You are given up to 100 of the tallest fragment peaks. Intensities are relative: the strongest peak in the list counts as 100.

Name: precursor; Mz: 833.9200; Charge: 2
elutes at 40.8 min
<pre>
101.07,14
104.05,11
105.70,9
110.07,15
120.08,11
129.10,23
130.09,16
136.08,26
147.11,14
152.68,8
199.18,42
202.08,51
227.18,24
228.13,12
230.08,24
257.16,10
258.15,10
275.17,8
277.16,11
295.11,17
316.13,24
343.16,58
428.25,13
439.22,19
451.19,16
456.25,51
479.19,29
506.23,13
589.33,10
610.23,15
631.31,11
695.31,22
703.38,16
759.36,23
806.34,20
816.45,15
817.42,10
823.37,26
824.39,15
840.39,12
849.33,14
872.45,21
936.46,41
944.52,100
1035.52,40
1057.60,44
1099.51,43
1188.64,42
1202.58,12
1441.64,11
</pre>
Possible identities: {"SNNYMIGAINAENKK": "almost certain, 99%"}
PTMs: none
Formula: C70H115N21O24S
Precursor mass error: +6.6 ppm
Matched intensity: 38%
Source protein: Aconitate hydratase, mitochondrial (ACO1, P19414)
Taxon: Saccharomyces cerevisiae
Peak annotations: 104.05: imm(M), 129.10: y1-18, 130.09: y1-17, 136.08: imm(Y), 147.11: y1, 202.08: b2, 316.13: b3, 451.19: a4, 479.19: b4, 589.33: y5, 610.23: b5, 703.38: y6, 944.52: y9, 1057.60: y10, 1188.64: y11

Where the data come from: The sample was sourced from Saccharomyces cerevisiae. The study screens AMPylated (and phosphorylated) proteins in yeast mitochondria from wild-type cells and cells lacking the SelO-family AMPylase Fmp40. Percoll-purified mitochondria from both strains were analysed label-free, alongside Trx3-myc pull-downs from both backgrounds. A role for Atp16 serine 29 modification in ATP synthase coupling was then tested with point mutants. The sample: material: mitochondria; genotype: wild type; method: Orbitrap Exploris 480, DDA positive mode. Digestion protease: trypsin. Precursor fragmentation: HCD.